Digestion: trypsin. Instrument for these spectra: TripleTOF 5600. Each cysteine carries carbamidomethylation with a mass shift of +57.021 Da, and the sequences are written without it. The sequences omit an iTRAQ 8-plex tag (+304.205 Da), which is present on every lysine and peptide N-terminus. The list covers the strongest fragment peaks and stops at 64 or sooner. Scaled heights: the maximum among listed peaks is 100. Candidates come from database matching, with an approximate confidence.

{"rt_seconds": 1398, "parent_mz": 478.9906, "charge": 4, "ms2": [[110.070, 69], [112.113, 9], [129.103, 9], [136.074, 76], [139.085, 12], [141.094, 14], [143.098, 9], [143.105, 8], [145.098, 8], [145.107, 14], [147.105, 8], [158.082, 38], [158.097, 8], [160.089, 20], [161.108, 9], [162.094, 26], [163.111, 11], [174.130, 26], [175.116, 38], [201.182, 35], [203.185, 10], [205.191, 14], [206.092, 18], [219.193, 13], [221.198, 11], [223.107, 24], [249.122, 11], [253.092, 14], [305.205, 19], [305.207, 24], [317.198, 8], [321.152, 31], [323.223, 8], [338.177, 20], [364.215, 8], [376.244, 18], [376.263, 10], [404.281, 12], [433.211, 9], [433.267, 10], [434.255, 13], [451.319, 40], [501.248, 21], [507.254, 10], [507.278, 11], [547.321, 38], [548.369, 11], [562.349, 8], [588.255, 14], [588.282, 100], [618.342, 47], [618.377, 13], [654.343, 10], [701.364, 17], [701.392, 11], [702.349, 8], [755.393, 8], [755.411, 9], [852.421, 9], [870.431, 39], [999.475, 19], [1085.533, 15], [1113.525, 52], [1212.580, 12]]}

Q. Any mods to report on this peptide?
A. Negative.

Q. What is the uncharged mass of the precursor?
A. 1911.933 Da, found by subtracting 1.00728 from the m/z and multiplying the difference by 4.

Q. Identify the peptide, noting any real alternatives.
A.
* AGNAHDENVLSYYR: 99%

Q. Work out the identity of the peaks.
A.
110.070,imm(H)
136.074,imm(Y)
175.116,y1
253.092,internal-HD
321.152,y2-NH3
338.177,y2
376.244,b1
433.267,b2
501.248,y3
547.321,b3
588.282,y4
618.342,b4
654.343,b10-H2O++
701.364,y5
755.411,b5
852.421,b6-H2O
870.431,b6
999.475,b7
1113.525,b8
1212.580,b9

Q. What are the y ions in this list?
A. y1, y2, y3, y4 and y5.

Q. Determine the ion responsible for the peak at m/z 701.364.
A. Ion: y5. m/z: 701.364. Corresponds to the last 5 residues (LSYYR), charge 1+.

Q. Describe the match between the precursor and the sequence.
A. -2.6 ppm, based on a calculated m/z of 478.9918.

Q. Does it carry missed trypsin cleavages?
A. None were missed.